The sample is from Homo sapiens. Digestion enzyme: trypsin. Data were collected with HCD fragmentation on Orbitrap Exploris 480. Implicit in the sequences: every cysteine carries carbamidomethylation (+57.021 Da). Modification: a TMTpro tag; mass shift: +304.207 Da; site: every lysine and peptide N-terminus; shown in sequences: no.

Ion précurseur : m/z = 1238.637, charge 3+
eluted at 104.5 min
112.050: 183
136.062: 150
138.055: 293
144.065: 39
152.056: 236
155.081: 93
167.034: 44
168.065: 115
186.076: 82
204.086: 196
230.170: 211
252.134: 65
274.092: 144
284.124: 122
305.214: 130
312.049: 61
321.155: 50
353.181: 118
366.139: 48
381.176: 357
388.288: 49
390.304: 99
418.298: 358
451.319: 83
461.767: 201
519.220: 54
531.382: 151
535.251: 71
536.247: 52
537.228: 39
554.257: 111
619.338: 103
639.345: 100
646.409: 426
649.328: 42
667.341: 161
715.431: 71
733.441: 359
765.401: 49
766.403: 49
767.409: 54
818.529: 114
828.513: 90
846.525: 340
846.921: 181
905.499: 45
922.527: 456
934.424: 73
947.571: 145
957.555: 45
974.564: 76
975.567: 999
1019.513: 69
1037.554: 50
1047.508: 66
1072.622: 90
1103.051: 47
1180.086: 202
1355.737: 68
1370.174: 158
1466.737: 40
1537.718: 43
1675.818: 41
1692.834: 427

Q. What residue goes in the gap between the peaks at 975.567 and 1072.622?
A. With a residue mass of 97.053, proline (P) matches the gap of 97.055.

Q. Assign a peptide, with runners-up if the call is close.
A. LLDSLEPPGEPGPSTNIPENDTVDGREEK
Conf.: 99%

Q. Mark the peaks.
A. 155.081 (int. PG); 252.134 (int. PPG); 284.124 (int. PGE); 305.214 (cleaved tag); 381.176 (int. EPPG); 390.304 (a(1)); 418.298 (b(1)); 451.319 (y(1)); 461.767 (y(5) 2+); 531.382 (b(2)); 535.251 (int. PPGEPG); 554.257 (int. PGPSTN); 619.338 (y(8) 2+); 646.409 (b(3)); 715.431 (b(4)-H2O); 733.441 (b(4)); 818.529 (a(5)); 828.513 (b(5)-H2O); 846.525 (b(5)); 846.921 (y(12) 2+); 905.499 (y(5)-NH3); 922.527 (y(5)); 947.571 (a(6)); 957.555 (b(6)-H2O); 975.567 (b(6)); 1037.554 (y(6)); 1072.622 (b(7)); 1103.051 (y(17) 2+); 1180.086 (y(19) 2+); 1355.737 (b(10)); 1370.174 (y(23) 2+); 1466.737 (y(10)); 1675.818 (y(12)-NH3); 1692.834 (y(12))

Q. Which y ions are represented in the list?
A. y1, y5, y6, y8, y10, y12, y17, y19 and y23.

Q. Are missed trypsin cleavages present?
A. 1: after R26.